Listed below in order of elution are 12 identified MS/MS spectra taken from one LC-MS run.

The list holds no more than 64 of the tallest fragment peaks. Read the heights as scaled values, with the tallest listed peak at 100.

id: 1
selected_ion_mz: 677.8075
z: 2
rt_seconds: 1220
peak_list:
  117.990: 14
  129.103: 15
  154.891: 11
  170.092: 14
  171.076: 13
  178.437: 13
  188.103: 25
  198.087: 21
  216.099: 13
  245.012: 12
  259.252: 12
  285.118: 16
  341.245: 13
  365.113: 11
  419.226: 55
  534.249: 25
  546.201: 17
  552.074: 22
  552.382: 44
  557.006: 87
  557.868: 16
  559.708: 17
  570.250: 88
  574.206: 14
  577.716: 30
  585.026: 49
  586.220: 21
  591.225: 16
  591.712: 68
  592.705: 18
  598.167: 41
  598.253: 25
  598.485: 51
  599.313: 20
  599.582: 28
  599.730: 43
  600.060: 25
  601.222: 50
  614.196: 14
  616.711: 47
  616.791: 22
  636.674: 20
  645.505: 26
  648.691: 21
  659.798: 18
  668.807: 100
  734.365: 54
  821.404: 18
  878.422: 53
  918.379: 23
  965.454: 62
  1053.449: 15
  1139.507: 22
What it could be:
  QSSSSGSSIDQGSK [0.99]
PTMs: none; Explained intensity: 32%; Backbone bonds with an ion: 7 of 13; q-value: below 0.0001; Protein: Spartin (Spart, Q8R1X6); Residues whose order the peaks leave open: Q1-S2, S8-I9, Q11-K14
Ions assigned:
mz,ion
129.103,y1-18
188.103,a2
198.087,b2-18
216.099,b2
285.118,b3-18
419.226,y4
534.249,y5
668.807,p-18(2+)
734.365,y7
821.404,y8
878.422,y9
918.379,b10-18
965.454,y10
1139.507,y12

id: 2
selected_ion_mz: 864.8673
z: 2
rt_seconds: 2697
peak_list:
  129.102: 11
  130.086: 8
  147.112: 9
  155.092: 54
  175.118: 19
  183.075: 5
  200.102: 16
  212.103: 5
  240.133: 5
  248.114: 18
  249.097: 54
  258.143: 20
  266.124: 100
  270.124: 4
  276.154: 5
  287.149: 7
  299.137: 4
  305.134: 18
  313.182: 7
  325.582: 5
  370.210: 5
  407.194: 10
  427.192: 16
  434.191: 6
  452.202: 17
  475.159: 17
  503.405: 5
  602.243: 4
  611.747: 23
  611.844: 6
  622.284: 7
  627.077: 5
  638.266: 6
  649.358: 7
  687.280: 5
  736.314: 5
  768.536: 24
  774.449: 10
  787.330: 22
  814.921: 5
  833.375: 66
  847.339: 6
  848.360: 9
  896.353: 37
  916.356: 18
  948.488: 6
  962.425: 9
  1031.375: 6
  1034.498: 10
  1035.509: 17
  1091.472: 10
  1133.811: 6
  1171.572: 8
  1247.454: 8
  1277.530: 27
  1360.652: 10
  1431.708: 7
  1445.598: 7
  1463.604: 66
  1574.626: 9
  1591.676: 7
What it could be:
  HQWGEEEPNSQMEK [0.99]
PTMs: none; Explained intensity: 60%; Backbone bonds with an ion: 10 of 13; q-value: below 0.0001; Protein: Pre-mRNA-splicing factor SLU7 (Slu7, Q8BHJ9); Residues whose order the peaks leave open: G4-E5, P8-N9, S10-Q11
Ions assigned:
mz,ion
129.102,y1-18
130.086,y1-17
147.112,y1
212.103,int PN
248.114,b2-18
249.097,b2-17
258.143,y2-18
266.124,b2
276.154,y2
407.194,y3
427.192,int PNSQ
434.191,b3-18
452.202,b3
602.243,y10-17(2+)
622.284,y5
638.266,b5
787.330,y13-18(2+)
833.375,y7
896.353,b7
962.425,y8
1091.472,y9
1277.530,y11
1445.598,y12-18
1463.604,y12
1574.626,y13-17
1591.676,y13

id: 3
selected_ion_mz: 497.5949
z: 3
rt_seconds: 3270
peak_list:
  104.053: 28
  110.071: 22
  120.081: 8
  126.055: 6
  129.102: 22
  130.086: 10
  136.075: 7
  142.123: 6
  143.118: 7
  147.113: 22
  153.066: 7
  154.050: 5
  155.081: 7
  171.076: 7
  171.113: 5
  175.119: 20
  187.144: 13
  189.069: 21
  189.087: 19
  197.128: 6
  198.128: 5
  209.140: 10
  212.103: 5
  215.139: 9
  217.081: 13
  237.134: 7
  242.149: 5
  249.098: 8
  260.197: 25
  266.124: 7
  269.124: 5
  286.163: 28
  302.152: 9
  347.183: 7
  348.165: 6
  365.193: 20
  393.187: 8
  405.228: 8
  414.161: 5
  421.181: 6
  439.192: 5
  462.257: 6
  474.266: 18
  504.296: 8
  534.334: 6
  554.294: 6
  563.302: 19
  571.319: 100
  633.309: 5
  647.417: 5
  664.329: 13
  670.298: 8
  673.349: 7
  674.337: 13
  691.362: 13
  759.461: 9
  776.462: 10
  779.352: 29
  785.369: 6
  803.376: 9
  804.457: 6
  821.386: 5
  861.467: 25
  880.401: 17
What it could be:
  QHVPGGGSTVPGLER [0.99]
PTMs: none; Explained intensity: 35%; Backbone bonds with an ion: 7 of 14; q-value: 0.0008; Protein: NUAK family SNF1-like kinase 2 (Nuak2, Q8BZN4); Residues whose order the peaks leave open: Q1-H2, P4-G7, S8-T9, G12-E14
Ions assigned:
mz,ion
110.071,imm. H
175.119,y1
212.103,int PGG
249.098,b2-17
266.124,b2
269.124,int PGGG
286.163,y5(2+)
347.183,b3-18
348.165,b3-17
365.193,b3
474.266,y4
554.294,y5-17
571.319,y5
633.309,b7
673.349,y14-17(2+)
803.376,b9-18
821.386,b9
Apparently also in the isolation window: MGLQTSDIK, charge 2, m/z 496.76; its peaks: y1 147.113, b2 189.069, y2 260.197, b3 302.152, y4 462.257, y5 563.302, y6 691.362, y8 861.467

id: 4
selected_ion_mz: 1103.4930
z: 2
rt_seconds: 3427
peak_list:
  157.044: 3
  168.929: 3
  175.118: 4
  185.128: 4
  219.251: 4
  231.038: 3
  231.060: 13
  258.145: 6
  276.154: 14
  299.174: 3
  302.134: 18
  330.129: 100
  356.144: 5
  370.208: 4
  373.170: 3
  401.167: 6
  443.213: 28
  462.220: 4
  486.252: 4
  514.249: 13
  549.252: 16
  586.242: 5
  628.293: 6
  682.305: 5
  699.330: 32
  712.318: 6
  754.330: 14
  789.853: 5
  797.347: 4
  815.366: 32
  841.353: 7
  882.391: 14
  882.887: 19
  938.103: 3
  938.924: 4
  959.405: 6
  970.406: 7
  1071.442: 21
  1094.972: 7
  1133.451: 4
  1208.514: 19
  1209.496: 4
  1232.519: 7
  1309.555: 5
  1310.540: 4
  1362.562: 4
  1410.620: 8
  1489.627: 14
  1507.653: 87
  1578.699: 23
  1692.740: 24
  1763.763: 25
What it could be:
  DDVIANAPTTHTEEYSGEEK [0.99]
PTMs: none; Explained intensity: 85%; Backbone bonds with an ion: 16 of 19; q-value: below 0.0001; Protein: Protein arginine N-methyltransferase 5 (Prmt5, Q8CIG8); Residues whose order the peaks leave open: G17-E18, E19-K20
Ions assigned:
mz,ion
185.128,int IA
231.060,b2
258.145,y2-18
276.154,y2
299.174,int IAN
302.134,a3
330.129,b3
370.208,int IANA
443.213,b4
462.220,y4
486.252,a5
514.249,b5
549.252,y5
628.293,b6
682.305,b7-17
699.330,b7
712.318,y6
754.330,y13(2+)
789.853,y14(2+)
841.353,y7
882.391,y16(2+)
882.887,y16(2+) M+1
938.924,y17(2+)
970.406,y8
1071.442,y9
1094.972,p-17(2+)
1208.514,y10
1309.555,y11
1410.620,y12
1489.627,y13-18
1507.653,y13
1578.699,y14
1692.740,y15
1763.763,y16

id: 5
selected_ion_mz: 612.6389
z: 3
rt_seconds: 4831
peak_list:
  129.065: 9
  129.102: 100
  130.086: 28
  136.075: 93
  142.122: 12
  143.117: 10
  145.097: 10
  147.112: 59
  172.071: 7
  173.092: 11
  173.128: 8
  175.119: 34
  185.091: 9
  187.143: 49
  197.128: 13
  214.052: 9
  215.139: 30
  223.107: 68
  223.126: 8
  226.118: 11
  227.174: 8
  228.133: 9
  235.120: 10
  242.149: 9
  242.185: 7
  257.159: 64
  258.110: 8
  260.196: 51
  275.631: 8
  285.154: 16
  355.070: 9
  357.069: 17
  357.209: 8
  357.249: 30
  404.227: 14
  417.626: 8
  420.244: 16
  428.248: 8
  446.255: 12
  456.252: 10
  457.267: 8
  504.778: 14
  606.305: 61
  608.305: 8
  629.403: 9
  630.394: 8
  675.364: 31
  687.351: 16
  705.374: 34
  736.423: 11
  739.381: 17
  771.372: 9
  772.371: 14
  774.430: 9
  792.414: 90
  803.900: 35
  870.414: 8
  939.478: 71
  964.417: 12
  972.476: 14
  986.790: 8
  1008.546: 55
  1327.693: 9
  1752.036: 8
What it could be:
  LTTM[+15.9949]AMYPHVTQADLK [0.95]
  LTTMAM[+15.9949]YPHVTQADLK [0.05]
Localization is not certain.
PTMs: oxidation on M4; Explained intensity: 41%; Backbone bonds with an ion: 9 of 15; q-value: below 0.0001; Protein: Mitochondrial Rho GTPase 1 (Rhot1, Q8BG51); Residues whose order the peaks leave open: L1-T2, T3-M4, A5-Y7, T11-Q12, A13-D14
Ions assigned (first sequence):
mz,ion
129.102,y1-18
130.086,y1-17
136.075,imm. Y
147.112,y1
187.143,a2
197.128,b2-18
215.139,b2
242.185,y2-18
260.196,y2
357.209,y3-18
428.248,y4-18
446.255,y4
456.252,y8(2+)
504.778,y9(2+)
675.364,y6
687.351,y12(2+)
774.430,y7
1008.546,y9
Apparently also in the isolation window: GGGLFSVGETTAK, charge 2, m/z 612.32; its peaks: b3 172.071, b4 285.154, y4 420.244, y6 606.305, y7 705.374, y8 792.414, y9 939.478

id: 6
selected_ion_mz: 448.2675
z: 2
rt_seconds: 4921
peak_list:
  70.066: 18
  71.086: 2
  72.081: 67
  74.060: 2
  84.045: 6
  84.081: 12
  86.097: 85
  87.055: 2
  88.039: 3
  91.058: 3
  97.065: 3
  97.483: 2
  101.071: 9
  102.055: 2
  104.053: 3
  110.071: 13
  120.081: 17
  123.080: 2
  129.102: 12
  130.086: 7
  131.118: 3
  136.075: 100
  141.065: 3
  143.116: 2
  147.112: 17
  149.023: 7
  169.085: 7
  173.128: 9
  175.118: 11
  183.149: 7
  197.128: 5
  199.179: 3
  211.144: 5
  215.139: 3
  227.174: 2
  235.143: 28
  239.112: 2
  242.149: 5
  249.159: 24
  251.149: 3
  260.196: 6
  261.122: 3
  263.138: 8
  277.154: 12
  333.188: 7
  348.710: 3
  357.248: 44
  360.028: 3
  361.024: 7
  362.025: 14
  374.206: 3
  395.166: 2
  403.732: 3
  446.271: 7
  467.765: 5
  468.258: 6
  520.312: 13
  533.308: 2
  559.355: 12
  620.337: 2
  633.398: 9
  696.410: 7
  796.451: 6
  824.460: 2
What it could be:
  VYIYPLK [0.99]
PTMs: none; Explained intensity: 64%; Backbone bonds with an ion: 6 of 6; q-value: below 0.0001; Protein: Exostosin-2 (Ext2, P70428); Residues whose order the peaks leave open: none
Ions assigned:
mz,ion
70.066,imm. P
72.081,imm. V
84.081,imm. K-17
86.097,imm. L/I
129.102,y1-18
130.086,y1-17
136.075,imm. Y
147.112,y1
183.149,int PL-28
211.144,int PL
235.143,a2
260.196,y2
261.122,int YP
263.138,b2
357.248,y3
374.206,int IYP
520.312,y4
633.398,y5
796.451,y6
Apparently also in the isolation window: YLLQQHLISAR, charge 3, m/z 447.93; its peaks: y1 175.118, b2 277.154, y3 333.188, y4 446.271, y5 559.355, y6 696.410

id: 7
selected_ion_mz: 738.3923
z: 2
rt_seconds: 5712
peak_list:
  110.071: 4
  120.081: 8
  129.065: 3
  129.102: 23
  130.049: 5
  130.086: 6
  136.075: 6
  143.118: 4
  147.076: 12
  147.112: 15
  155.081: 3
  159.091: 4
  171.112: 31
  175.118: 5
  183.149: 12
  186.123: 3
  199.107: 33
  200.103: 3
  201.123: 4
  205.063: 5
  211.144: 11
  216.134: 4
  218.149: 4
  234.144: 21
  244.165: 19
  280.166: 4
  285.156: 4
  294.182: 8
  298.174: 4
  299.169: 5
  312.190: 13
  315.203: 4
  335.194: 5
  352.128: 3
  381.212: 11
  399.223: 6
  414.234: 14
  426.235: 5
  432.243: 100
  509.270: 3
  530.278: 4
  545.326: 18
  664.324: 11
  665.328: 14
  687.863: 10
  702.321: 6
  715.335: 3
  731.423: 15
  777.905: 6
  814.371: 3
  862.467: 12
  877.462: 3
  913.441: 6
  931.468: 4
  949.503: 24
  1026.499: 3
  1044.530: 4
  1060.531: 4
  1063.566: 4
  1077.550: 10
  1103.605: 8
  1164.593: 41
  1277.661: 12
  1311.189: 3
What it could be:
  TPLSQSMSVLPTSK [0.99]
PTMs: none; Explained intensity: 75%; Backbone bonds with an ion: 12 of 13; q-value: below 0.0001; Protein: Rab11 family-interacting protein 1 (Rab11fip1, Q9D620); Residues whose order the peaks leave open: S8-V9
Ions assigned:
mz,ion
129.102,y1-18
130.086,y1-17
147.112,y1
171.112,a2
183.149,int PL-28
199.107,b2
201.123,int LS
211.144,int PL
216.134,y2-18
234.144,y2
280.166,int PLS-18
294.182,b3-18
298.174,int PLS
312.190,b3
335.194,y3
381.212,b4-18
399.223,b4
414.234,y4-18
426.235,int PLSQ
432.243,y4
509.270,b5-18
530.278,y10-18(2+)
545.326,y5
687.863,y13(2+)
731.423,y7
814.371,b8-18
862.467,y8
913.441,b9-18
931.468,b9
949.503,y9
1044.530,b10
1060.531,y10-17
1077.550,y10
1164.593,y11
1277.661,y12

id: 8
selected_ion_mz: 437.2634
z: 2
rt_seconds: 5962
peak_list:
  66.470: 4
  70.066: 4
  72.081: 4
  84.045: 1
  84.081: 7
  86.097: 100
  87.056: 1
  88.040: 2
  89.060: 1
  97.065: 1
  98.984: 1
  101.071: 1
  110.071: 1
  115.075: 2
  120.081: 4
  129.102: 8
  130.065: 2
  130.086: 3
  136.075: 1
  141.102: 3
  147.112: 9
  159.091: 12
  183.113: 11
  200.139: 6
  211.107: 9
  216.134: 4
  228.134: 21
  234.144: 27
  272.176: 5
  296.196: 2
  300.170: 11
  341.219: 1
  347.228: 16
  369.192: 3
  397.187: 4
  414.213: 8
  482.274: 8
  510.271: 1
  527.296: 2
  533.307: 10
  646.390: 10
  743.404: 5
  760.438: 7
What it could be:
  LNLWISK [0.99]
PTMs: none; Explained intensity: 82%; Backbone bonds with an ion: 6 of 6; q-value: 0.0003; Protein: Ladinin-1 (Lad1, P57016); Residues whose order the peaks leave open: none
Ions assigned:
mz,ion
84.081,imm. K-17
86.097,imm. L/I
87.056,imm. N
129.102,y1-18
130.086,y1-17
147.112,y1
159.091,imm. W
200.139,a2
211.107,b2-17
216.134,y2-18
228.134,b2
234.144,y2
272.176,int LW-28
300.170,int LW
341.219,b3
347.228,y3
414.213,int NLW
510.271,b4-17
527.296,b4
533.307,y4
646.390,y5
743.404,y6-17
760.438,y6

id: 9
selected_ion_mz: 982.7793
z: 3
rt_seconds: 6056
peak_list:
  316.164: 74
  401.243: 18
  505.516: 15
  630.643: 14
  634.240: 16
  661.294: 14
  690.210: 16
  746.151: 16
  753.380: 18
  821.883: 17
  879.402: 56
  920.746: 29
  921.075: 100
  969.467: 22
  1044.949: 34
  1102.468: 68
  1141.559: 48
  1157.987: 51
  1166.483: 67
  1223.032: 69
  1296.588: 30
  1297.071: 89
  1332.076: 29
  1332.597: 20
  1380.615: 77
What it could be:
  SVPAFLQDESDDRETDTASESSYQLR [0.90]
PTMs: none; Explained intensity: 68%; Backbone bonds with an ion: 12 of 25; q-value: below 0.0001; Protein: Synaptotagmin-like protein 2 (Sytl2, Q99N50); Residues whose order the peaks leave open: S1-V2, E9-D11, R13-D16, T17-A18, S19-E20, S21-R26
Ions assigned:
mz,ion
316.164,int PAF
753.380,y6
821.883,y14(2+)
879.402,y15(2+)
920.746,y24(3+)
969.467,y8
1044.949,y18(2+)
1102.468,y19(2+)
1141.559,y10
1157.987,y20-17(2+)
1166.483,y20(2+)
1223.032,y21(2+)
1296.588,y22(2+)
1332.076,y23(2+)
1380.615,y24(2+)

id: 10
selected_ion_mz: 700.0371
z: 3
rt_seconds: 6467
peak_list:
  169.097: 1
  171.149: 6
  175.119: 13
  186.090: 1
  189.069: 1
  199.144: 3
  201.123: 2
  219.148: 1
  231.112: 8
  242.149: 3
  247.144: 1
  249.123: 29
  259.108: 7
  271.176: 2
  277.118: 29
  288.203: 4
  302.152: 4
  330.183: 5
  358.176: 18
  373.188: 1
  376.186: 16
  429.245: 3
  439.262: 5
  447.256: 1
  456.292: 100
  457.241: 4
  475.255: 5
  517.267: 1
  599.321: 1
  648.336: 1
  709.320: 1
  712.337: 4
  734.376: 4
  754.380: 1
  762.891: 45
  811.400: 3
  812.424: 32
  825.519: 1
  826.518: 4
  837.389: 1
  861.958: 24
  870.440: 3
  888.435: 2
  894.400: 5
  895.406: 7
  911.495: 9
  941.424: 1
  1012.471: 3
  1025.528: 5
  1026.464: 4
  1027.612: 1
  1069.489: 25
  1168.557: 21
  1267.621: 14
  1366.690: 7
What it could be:
  EFVVVGATNRPDELDPALR [0.99]
PTMs: none; Explained intensity: 73%; Backbone bonds with an ion: 11 of 18; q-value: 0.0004; Protein: ATPase family gene 2 protein homolog B (Afg2b, A0A7N9VSG0); Residues whose order the peaks leave open: E1-F2, A7-T8, N9-R10, P11-D15
Ions assigned:
mz,ion
169.097,int PA
171.149,int VV-28
175.119,y1
199.144,int VV
219.148,int FV-28
247.144,int FV
249.123,a2
259.108,b2-18
271.176,y2-17
277.118,b2
288.203,y2
358.176,b3-18
376.186,b3
439.262,y4-17
447.256,a4
456.292,y4
457.241,b4-18
475.255,b4
648.336,y11(2+)
734.376,y13(2+)
754.380,y14-17(2+)
762.891,y14(2+)
812.424,y15(2+)
861.958,y16(2+)
870.440,b16(2+)
911.495,y17(2+)
1025.528,y9

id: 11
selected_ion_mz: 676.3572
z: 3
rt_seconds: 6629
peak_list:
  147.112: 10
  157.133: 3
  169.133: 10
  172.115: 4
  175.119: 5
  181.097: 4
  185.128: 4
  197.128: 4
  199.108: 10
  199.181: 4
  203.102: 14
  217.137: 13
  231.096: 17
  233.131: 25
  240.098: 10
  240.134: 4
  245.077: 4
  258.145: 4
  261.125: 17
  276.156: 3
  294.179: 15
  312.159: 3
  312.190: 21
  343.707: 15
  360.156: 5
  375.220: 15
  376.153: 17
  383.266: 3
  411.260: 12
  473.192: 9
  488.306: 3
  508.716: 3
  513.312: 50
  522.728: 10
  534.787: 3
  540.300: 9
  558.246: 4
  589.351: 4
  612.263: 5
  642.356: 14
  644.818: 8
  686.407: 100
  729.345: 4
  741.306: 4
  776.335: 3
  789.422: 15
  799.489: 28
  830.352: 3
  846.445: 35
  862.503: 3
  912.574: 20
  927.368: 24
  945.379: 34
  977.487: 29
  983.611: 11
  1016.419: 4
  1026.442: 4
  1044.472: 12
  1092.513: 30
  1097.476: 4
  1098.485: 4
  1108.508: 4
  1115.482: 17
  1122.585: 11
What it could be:
  EQEKDEADVALLPTIVEK [0.99]
PTMs: none; Explained intensity: 53%; Backbone bonds with an ion: 11 of 17; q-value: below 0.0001; Protein: PAX3- and PAX7-binding protein 1 (Paxbp1, P58501); Residues whose order the peaks leave open: E1-A7
Ions assigned:
mz,ion
147.112,y1
157.133,int AL-28
181.097,int PT-18
185.128,int AL
199.108,int PT
240.098,b2-18
245.077,int DE
258.145,y2-18
276.156,y2
294.179,int LPT-18
312.190,int LPT
343.707,y6(2+)
375.220,y3
411.260,int PTIV
473.192,b8(2+)
488.306,y4
522.728,b9(2+)
540.300,int PTIVE
558.246,b10(2+)
589.351,y5
612.263,b5-18
686.407,y6
741.306,b6-18
799.489,y7
830.352,b7
912.574,y8
927.368,b8-18
945.379,b8
983.611,y9
1026.442,b9-18
1097.476,b10-18
1098.485,b10-18 M+1
1115.482,b10

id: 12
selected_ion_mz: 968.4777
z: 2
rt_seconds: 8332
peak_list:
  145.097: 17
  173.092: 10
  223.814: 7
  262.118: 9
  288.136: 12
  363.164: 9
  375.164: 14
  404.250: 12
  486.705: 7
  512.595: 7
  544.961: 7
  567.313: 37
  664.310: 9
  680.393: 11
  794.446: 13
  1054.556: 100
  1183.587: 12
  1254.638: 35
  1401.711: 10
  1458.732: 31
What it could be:
  TATGFGFAEPYNLYGSLK [0.99]
PTMs: none; Explained intensity: 89%; Backbone bonds with an ion: 10 of 17; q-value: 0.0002; Protein: Phosphatidylinositol 3-kinase regulatory subunit beta (Pik3r2, O08908); Residues whose order the peaks leave open: T1-A2, T3-F5, P10-Y11, G15-K18
Ions assigned:
mz,ion
145.097,a2
173.092,b2
262.118,int GFG
363.164,int TGFG
375.164,int PYN
404.250,y4
567.313,y5
664.310,b7-18
680.393,y6
794.446,y7
1054.556,y9
1183.587,y10
1254.638,y11
1401.711,y12
1458.732,y13

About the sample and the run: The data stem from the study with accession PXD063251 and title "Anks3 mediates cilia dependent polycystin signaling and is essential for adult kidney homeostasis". Organism(s): Mus musculus. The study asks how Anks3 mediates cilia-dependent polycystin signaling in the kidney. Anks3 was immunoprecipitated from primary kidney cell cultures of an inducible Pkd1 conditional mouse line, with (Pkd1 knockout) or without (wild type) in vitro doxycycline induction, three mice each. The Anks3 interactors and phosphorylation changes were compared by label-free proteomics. Conditions of this sample: strain: Pkd1 flox/flox; Pax8rtTA; TetOCre; material: primary kidney cell culture; extract: anti-Anks3 immunoprecipitate, 75 kDa gel band. The proteins were cleaved with trypsin. For these measurements the instrument was Q Exactive Plus.